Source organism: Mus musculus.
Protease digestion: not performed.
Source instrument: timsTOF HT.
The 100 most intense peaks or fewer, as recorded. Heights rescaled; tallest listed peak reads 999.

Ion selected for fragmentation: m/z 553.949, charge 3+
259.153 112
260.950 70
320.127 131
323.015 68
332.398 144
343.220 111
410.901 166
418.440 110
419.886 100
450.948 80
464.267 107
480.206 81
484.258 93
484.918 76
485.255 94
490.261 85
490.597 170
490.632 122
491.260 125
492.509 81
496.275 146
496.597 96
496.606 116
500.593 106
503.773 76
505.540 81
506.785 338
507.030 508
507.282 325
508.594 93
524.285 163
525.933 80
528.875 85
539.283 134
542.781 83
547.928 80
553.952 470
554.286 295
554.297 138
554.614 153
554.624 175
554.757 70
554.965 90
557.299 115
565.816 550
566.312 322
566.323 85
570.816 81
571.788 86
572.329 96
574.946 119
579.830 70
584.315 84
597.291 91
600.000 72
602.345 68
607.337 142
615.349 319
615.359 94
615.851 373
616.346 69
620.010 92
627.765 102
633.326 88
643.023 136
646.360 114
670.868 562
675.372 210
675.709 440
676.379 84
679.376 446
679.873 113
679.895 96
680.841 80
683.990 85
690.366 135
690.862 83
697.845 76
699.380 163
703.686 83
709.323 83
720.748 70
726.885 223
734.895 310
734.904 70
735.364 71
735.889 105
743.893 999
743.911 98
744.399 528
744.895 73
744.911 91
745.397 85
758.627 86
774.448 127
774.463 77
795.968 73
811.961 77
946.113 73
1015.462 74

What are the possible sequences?
(+42.01)-MEQVNELKEKGNKA
Assignment confidence: almost certain, 99%
Alternatives: n/a

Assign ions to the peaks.
* 743.89 = y13^2
* 670.87 = y12-NH3^2
* 565.82 = y10^2
* 744.40 = y13^2 isotope
* 553.95 = parent^3
* 679.38 = y12^2
* 615.85 = y11^2 isotope
* 566.31 = y10^2 isotope
* 615.35 = y11^2
* 734.90 = y13-H2O^2
* 554.29 = parent^3 isotope
* 554.62 = parent^3 2nd isotope
* 774.45 = y7
* 557.30 = y10-NH3^2
* 646.36 = y6
* 679.87 = y12^2 isotope
* 259.15 = y5^2
* 566.32 = y10^2 isotope
* 745.40 = y13^2 3rd isotope
* 744.90 = y13^2 2nd isotope

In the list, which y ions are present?
y5, y6, y7, y10, y11, y12 and y13.

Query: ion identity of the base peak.
That peak, m/z 743.893, is y13^2: the last 13 residues (EQVNELKEKGNKA), charge 2+.

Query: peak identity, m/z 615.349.
The m/z 615.349 peak is y11^2, meaning the last 11 residues (VNELKEKGNKA), charge 2+.

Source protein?
Stress-induced-phosphoprotein 1 (Stip1, Q60864), residues 1 to 14.